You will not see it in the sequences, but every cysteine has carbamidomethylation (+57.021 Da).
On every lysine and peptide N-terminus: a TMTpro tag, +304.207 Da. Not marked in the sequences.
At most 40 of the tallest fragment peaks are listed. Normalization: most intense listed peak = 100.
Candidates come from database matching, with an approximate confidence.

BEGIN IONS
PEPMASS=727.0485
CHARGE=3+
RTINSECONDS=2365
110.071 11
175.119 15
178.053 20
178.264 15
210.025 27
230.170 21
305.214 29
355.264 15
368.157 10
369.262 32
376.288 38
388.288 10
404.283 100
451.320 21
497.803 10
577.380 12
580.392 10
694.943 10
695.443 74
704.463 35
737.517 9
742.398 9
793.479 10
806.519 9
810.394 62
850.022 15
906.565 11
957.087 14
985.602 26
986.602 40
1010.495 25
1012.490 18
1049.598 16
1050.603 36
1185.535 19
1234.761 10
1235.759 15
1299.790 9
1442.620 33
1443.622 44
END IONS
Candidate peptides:
1) KPCPYDGGVYVCR (0.90)
Modifications: only the fixed ones | Theoretical neutral mass: 2178.1211 Da | Precursor error: +1.2 ppm | Bond coverage: 5 of 12 | Protein: Myosin-binding protein C, cardiac-type (Mybpc3, O70468) | Location: 1238-1250 | Residues whose order the peaks leave open: P2-C3, P4-D6, V9-C12
Assignments: {"810.394": "y7", "1443.622": "y12 isotope", "1442.620": "y12", "369.262": "b1 2+", "305.214": "cleaved tag", "1185.535": "y10", "175.119": "y1", "497.803": "b3 2+", "742.398": "b8 2+", "737.517": "b1"}

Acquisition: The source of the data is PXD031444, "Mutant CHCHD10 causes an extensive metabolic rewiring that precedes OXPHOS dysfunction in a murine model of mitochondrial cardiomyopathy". The sample material stems from Mus musculus. Recorded for this sample: material: heart. Enzyme used for proteolysis: trypsin. Fragment spectra were generated by HCD and measured on Orbitrap Fusion Lumos.